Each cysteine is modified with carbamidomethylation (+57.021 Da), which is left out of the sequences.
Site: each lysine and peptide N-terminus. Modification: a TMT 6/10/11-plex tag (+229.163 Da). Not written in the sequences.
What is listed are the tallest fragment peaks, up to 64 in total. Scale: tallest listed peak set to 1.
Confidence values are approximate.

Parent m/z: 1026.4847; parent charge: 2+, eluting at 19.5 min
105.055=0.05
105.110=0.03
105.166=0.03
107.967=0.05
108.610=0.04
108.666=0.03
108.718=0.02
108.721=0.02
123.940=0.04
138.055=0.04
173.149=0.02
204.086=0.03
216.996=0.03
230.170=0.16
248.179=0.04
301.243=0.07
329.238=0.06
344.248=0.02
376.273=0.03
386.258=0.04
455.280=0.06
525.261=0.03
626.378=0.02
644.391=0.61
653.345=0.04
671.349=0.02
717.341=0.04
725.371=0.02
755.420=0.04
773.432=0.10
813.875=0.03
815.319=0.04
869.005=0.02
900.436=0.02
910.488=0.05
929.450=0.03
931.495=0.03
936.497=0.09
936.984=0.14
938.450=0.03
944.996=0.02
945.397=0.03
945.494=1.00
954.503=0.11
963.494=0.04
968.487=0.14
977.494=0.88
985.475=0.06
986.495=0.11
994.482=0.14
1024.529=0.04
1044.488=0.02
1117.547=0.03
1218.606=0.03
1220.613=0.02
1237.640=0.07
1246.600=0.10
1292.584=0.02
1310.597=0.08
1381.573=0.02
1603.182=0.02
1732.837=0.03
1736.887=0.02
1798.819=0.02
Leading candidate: VGS(ph)M(ox)DNVNHEPGGGK
Probability: 99%
Mods: phosphorylation on S3 and oxidation on M4
Calculated mass: 2050.9549 Da
Error: -0.0 ppm
Share of listed intensity explained: 48%
Bonds covered: 8 of 14
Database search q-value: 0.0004
Protein: Uncharacterized protein isoform X1 (LOC100001114, A0AC58ISR3)
Organism: Danio rerio
Measured neutral mass: 2050.955 Da
Order not fixed by the main ion series: S3-D5, N6-V7, P11-G14
Annotation:
whole tag	230.170
a1	301.243
b1	329.238
y1	376.273
b2	386.258
b3-H3PO4	455.280
a3	525.261
y5	644.391
b5-H3PO4	717.341
y6-H2O	755.420
y6	773.432
b5	815.319
y7	910.488
prec-H3PO4^2	977.494
prec-CH4SO^2	994.482
y8	1024.529
b8-H3PO4	1044.488
y10-NH3	1220.613
y10	1237.640
b10-H3PO4	1310.597

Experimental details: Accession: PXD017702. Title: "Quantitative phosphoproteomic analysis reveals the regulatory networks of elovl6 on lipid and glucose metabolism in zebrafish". Species of origin: Danio rerio. Conditions of this sample: material: liver; extract: IMAC phosphopeptide enrichment; tmt mix: wild type and elovl6 knockout livers. Digestion of the proteins employed trypsin. Acquisition: HCD on Q Exactive Plus.